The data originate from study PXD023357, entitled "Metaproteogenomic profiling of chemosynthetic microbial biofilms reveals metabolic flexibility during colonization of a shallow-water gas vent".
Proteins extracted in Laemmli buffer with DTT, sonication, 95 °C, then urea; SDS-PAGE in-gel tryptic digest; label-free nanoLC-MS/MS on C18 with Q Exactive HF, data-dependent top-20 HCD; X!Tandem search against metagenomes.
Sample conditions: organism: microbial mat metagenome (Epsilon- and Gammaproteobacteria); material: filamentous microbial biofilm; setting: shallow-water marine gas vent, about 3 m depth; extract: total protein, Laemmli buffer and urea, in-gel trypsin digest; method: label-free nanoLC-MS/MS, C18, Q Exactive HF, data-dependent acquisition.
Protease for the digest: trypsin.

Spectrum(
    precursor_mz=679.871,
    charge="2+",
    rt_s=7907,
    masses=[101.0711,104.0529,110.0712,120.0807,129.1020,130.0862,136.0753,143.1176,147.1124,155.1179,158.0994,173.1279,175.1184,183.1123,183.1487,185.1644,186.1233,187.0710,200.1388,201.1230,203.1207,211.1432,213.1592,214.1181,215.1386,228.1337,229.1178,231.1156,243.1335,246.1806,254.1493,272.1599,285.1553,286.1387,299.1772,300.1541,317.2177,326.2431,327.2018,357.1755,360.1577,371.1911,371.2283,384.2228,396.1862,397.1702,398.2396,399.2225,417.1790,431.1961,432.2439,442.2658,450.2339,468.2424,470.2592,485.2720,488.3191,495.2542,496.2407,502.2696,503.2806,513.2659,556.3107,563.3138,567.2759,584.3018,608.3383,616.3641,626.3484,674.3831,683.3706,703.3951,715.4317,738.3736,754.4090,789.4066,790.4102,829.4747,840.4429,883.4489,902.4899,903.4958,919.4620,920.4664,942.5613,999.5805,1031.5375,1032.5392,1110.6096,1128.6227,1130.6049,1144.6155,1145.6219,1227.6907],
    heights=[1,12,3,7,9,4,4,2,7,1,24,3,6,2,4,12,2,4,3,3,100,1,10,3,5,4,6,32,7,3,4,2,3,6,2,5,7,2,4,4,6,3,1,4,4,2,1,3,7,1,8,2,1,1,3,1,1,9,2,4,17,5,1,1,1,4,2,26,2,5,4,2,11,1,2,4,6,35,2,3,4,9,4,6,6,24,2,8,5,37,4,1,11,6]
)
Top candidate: MVEGINVLADAVK
Certainty: 99%
Mods: none
Formula: C59H103N15O19S
Theoretical neutral mass: 1357.7275 Da
Intensity explained: 68%
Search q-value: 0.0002
Measured neutral mass: 1357.727 Da
Residues whose order the peaks leave open: none
Peak identities: 104.05: imm M | 129.10: y1-H2O | 130.09: y1-NH3 | 147.11: y1 | 185.16: int(VL-CO) | 186.12: int(NV-CO) | 187.07: int(EG) | 200.14: int(IN-CO) | 201.12: int(VE-CO) | 203.12: a2 | 213.16: int(VL) | 214.12: int(NV) | 228.13: int(IN) | 229.12: int(VE) | 231.12: b2 | 246.18: y2 | 285.16: int(GIN) | 286.14: int(VEG) | 300.15: int(EGI) | 317.22: y3 | 327.20: int(INV) | 357.18: int(ADAV) | 360.16: b3 | 371.19: int(LADA) | 384.22: int(GINV) | 398.24: int(NVLA) | 399.22: int(VEGI) | 417.18: b4 | 432.24: y4 | 485.27: y5-H2O | 503.28: y5 | 616.36: y6 | 715.43: y7 | 829.47: y8 | 942.56: y9 | 999.58: y10 | 1110.61: y11-H2O | 1128.62: y11 | 1227.69: y12